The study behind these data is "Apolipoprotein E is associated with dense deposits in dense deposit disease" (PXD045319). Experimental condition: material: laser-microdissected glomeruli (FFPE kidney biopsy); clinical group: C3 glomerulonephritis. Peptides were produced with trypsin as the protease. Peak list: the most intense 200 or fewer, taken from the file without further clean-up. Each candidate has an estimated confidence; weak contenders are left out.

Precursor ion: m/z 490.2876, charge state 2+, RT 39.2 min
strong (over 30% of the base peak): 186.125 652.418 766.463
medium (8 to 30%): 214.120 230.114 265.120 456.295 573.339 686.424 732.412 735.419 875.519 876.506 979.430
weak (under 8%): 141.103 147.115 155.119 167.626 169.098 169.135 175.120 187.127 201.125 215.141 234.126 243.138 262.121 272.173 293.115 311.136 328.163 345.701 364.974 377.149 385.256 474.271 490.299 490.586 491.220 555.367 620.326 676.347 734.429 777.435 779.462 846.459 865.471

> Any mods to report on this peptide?
No reportable modification.

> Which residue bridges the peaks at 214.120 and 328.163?
The interval measures 114.043 and matches asparagine (N), residue mass 114.043.

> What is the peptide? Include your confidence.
{"NVNPVALPR": "99%"}

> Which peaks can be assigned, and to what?
y1 (175.12), a2 (186.13), a2 iso1 (187.13), b2 (214.12), y2 (272.17), b3-NH3 (311.14), b3 (328.16), y3 (385.26), y4 (456.30), y5 (555.37), y6 (652.42), y7 (766.46)

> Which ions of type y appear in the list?
y1, y2, y3, y4, y5, y6 and y7.

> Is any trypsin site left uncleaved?
None were missed.

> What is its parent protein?
Cathepsin G (CTSG, P08311), residues 123 to 131.

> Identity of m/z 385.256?
At m/z 385.256: y3, corresponding to the last 3 residues (LPR), charge 1+.